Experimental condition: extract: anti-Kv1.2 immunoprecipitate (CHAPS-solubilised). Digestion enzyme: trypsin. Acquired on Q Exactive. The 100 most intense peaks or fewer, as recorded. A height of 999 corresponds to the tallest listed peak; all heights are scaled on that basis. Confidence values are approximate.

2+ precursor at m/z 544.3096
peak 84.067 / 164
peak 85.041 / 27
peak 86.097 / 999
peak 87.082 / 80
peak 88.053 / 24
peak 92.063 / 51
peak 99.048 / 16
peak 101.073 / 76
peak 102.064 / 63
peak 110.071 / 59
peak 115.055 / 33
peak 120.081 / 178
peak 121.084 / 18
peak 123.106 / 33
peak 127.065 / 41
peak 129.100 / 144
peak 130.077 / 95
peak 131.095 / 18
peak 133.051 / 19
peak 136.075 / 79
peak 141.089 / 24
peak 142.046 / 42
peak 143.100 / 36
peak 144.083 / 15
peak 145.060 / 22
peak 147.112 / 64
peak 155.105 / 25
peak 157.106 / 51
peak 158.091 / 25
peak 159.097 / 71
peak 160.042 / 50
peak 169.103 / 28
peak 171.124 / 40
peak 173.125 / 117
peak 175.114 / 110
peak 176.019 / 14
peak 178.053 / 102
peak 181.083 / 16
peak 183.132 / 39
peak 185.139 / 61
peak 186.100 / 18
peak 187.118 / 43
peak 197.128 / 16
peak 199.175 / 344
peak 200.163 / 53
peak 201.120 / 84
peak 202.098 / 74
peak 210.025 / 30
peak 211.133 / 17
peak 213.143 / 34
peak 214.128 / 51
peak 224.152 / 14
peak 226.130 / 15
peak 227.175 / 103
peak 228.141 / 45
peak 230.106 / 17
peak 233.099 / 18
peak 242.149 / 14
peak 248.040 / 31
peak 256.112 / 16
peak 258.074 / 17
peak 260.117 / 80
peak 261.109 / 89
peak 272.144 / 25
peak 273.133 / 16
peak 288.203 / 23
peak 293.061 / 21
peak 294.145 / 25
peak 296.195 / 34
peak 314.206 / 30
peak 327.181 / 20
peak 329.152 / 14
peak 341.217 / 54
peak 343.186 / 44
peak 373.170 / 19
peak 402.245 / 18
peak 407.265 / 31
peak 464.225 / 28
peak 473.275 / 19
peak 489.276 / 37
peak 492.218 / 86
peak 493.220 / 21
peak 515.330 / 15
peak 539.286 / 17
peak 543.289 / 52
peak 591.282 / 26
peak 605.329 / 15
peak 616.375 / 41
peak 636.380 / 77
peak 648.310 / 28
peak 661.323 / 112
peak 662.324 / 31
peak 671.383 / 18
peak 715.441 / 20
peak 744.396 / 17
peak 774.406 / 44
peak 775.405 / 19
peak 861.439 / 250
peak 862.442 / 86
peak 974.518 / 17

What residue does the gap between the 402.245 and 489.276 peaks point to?
Subtraction gives 87.031, which matches the residue mass of serine (S) (87.032).

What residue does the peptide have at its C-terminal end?
Arginine, i.e. R.

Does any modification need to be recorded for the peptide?
Yes; carbamidomethylation on D5.

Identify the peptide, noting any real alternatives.
ILSID[Carbamidomethyl]SNLR
Chance of being right: 90%

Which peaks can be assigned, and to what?
L/I immonium 86.097 | y1-NH3 158.091 | b2 227.175 | y2 288.203 | b3-H2O 296.195 | b3 314.206 | internal SID[Carbamidomethyl] 373.170 | y3 402.245 | y4 489.276 | y5 661.323 | y5 iso1 662.324 | y6 774.406 | y6 iso1 775.405 | y7 861.439 | y7 iso1 862.442 | y8 974.518